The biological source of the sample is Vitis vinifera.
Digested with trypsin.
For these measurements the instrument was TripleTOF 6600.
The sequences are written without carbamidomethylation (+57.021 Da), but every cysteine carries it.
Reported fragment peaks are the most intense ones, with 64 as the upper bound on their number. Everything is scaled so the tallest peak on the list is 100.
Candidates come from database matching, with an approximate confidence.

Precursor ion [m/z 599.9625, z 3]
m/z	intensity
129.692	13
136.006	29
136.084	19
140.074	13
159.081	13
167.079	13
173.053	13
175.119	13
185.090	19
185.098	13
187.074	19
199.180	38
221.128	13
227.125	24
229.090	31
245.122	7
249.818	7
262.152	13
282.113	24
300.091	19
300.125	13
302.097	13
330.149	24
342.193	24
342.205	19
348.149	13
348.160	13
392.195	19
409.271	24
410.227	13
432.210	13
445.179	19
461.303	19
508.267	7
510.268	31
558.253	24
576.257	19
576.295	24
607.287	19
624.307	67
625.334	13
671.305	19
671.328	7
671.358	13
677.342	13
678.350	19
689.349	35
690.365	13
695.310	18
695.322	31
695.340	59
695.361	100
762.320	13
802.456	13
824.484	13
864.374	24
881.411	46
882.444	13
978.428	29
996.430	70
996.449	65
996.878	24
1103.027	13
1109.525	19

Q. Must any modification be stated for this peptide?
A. No, there is none to report.

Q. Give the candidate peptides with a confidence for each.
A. ILDPSYLDGEANTFSR - 99%

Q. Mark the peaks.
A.
mz,ion
175.12,y1
199.18,a2
245.12,y2-NH3
262.15,y2
282.11,int(DPS-H2O)
300.13,int(DPS)
302.10,int(DGE)
330.15,int(PSY-H2O)
342.21,b3
348.16,int(PSY)
392.20,y3-NH3
432.21,y8-H2O^2
508.27,b5-H2O
510.27,y4
607.29,y5-NH3
624.31,y5
671.31,y12-H2O^2
671.33,b6-H2O
677.34,y6-H2O
689.35,b6
695.34,y6
802.46,b7
864.37,y8-NH3
881.41,y8
978.43,y9-H2O
996.43,y9
1109.53,y10

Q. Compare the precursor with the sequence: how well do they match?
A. The theoretical value, m/z 599.9600, yields a relative error of +4.2 ppm.

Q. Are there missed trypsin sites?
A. No missed sites.

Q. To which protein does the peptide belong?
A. Heparanase-like protein 3 (VITISV_038549, A5C7G0), residues 292 to 307; the same sequence is also encoded elsewhere (other genes: 3).